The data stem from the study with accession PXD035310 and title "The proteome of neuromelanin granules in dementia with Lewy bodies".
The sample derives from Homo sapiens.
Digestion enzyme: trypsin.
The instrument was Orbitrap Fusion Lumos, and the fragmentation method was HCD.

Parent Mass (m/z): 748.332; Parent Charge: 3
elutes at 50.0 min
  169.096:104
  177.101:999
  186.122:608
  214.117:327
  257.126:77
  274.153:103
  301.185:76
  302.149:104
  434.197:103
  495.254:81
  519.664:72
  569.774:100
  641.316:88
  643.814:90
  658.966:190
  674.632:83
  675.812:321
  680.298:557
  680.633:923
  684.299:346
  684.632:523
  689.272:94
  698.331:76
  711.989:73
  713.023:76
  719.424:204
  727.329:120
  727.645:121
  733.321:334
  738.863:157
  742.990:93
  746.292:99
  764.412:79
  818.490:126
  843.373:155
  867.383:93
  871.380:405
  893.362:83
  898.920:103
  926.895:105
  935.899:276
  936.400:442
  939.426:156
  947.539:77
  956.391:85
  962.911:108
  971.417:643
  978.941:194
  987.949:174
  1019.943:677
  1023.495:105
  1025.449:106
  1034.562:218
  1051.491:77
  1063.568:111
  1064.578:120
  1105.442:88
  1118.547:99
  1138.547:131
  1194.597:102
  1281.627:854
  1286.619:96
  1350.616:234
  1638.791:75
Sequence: (+57.02)-FPAEDEFPDLSAHNNHM(+15.99)AK, 70% / anything else, 30%
Neutral mass: 2241.974 Da
Explained peaks: a1 at 177.101, a2 at 274.153, y3-CH4SO at 301.185, b2 at 302.149, y7^2 at 434.197, y10^2 at 569.774, y12-CH4SO^2 at 643.814, y12^2 at 675.812, y18^3 at 680.298, y18^3+i at 680.633, int PAEDEF at 689.272, b6 at 746.292, y7 at 867.383, b15^2 at 871.380, b7 at 893.362, y16-H2O^2 at 926.895, y16^2 at 935.899, y16^2+i at 936.400, y17-CH4SO^2 at 939.426, y17-NH3^2 at 962.911, y17^2 at 971.417, y18-CH4SO^2 at 987.949, y18^2 at 1019.943, y9 at 1025.449, b9 at 1105.442, y10 at 1138.547, y12-CH4SO at 1286.619, y12 at 1350.616